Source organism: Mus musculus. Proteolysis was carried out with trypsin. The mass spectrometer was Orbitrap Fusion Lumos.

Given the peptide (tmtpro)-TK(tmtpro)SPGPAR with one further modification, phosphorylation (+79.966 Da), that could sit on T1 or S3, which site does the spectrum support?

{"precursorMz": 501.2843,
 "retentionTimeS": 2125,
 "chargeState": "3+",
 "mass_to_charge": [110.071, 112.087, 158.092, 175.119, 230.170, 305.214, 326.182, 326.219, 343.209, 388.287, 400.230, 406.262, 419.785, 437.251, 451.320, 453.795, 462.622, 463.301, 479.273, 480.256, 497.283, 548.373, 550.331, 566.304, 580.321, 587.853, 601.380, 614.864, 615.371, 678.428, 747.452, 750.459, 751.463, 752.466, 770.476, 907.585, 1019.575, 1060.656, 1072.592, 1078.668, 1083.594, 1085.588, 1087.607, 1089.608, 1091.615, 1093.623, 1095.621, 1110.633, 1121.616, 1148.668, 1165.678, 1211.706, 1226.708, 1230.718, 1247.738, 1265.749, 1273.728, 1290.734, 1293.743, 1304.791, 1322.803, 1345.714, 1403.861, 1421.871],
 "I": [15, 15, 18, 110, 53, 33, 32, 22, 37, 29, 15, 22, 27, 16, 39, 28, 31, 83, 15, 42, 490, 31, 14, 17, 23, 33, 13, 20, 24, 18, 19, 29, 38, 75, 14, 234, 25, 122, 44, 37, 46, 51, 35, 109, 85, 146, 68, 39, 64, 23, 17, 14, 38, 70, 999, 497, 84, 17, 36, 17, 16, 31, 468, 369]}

A modification at S3 accounts for b(1) at 406.262 and b(2)^2+ at 419.785, whereas one at T1 does not. The modification resides on S3; written in full, (tmtpro)-TK(tmtpro)S(ph)PGPAR.

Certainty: 99%
Peak labels: y(1) = 175.119, y(3) = 343.209, y(4) = 400.230, y(5) = 497.283, b(1) = 406.262, b(2)^2+ = 419.785, b(5)^2+ = 580.321, y(1)-NH3 = 158.092, y(3)-NH3 = 326.182, y(5)-NH3 = 480.256, y(6)-H3PO4 = 566.304, b(3)-H3PO4 = 907.585, b(4)-NH3 = 1085.588, immonium R-NH3 = 112.087, cleaved tag = 305.214